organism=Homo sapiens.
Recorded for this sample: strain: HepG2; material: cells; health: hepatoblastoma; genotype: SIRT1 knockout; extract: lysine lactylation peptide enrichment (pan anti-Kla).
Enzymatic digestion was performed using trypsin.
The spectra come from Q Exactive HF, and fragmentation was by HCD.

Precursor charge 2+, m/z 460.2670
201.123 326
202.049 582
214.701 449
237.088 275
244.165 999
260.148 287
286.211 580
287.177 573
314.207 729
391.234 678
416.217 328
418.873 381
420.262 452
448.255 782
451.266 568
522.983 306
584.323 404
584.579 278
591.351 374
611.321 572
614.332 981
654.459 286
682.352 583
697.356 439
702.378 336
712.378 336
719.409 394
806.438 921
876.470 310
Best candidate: LSQK(lac)FPK (prob. 75%)
Precursor neutral mass: 918.519 Da
Assigned peaks: y2+ = 244.165, y6+ = 806.438, y3+ = 391.234, prec-H2O++ = 451.266, y5+ = 719.409, y4+ = 591.351, y5-NH3+ = 702.378, b2+ = 201.123